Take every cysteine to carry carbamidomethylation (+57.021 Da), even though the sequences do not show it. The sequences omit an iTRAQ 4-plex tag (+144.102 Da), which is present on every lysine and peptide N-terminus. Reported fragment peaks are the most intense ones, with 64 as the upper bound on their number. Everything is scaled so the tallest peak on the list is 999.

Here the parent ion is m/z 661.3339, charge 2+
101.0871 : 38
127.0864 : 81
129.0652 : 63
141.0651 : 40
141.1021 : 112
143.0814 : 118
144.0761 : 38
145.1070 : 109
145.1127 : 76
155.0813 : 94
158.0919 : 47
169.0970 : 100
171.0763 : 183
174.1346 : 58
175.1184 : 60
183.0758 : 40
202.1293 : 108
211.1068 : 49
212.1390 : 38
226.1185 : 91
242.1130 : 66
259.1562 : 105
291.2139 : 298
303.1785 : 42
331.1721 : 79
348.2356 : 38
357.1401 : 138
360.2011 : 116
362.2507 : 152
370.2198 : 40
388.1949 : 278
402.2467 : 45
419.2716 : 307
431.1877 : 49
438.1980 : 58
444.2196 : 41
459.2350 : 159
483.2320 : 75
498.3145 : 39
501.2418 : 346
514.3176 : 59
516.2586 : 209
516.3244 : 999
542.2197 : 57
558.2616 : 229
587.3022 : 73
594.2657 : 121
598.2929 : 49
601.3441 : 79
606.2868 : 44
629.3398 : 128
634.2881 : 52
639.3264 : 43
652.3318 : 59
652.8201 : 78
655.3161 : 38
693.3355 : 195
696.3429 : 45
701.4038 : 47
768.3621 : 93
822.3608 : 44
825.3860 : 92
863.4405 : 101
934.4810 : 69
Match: NEAGIVSCTAR, 99%
Modified residues: only the fixed ones | Elemental formula: C50[13C]3H92N17[15N]O19S | Calculated monoisotopic mass: 1320.6578 Da | Mass error: -3.4 ppm | Share of listed intensity explained: 26%
Annotated peaks: y1 = 175.12; y5 = 594.27; y6 = 693.34; y8 = 863.44; y9 = 934.48; b1 = 259.16; b2 = 388.19; b3 = 459.24; b4 = 516.26; b5 = 629.34; y1-NH3 = 158.09; a2 = 360.20; a5 = 601.34; prec-H2O^2 = 652.33; prec-NH3^2 = 652.82

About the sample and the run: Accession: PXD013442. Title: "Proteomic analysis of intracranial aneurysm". The sample originates from Homo sapiens. Sample details: material: brain vessel tissue; groups in itraq mix: control and three intracranial aneurysm subgroups (pooled). The proteins underwent trypsin digestion. How were the spectra acquired? On LTQ Orbitrap, using HCD.